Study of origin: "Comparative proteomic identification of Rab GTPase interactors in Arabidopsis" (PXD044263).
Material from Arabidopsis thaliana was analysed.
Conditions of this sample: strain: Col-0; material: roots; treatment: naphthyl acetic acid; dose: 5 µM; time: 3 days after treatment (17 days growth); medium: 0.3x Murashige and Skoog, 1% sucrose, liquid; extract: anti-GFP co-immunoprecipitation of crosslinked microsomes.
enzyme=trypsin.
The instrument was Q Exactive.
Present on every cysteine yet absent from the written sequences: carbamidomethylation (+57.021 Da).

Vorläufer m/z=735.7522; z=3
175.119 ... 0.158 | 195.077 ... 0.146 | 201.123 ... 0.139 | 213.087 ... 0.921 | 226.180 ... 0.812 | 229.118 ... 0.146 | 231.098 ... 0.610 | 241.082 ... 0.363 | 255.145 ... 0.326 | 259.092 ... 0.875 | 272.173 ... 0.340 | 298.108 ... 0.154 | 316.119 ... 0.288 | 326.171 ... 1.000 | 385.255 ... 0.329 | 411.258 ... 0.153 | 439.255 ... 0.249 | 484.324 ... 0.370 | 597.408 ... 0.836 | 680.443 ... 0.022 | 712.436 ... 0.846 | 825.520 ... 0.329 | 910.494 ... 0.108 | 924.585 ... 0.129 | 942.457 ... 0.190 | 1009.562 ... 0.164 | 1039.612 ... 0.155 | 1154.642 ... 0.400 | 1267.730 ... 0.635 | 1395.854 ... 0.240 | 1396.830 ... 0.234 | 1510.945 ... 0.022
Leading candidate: EEIPDLLKLDDVIDLVIPR - 99%
Molecular formula: C100H169N23O32 | Precursor mass error: +2.0 ppm | Intensity explained: 78%
Annotated peaks: y(1) 175.119 | internal DL-CO 201.123 | internal PD 213.087 | internal DL 229.118 | a(2) 231.098 | b(2)-H2O 241.082 | y(2)-NH3 255.145 | b(2) 259.092 | y(2) 272.173 | internal IPD 326.171 | y(3) 385.255 | internal IPDL 439.255 | y(4) 484.324 | y(5) 597.408 | y(6) 712.436 | y(7) 825.520 | y(8) 924.585 | y(9) 1039.612 | y(10) 1154.642 | y(11) 1267.730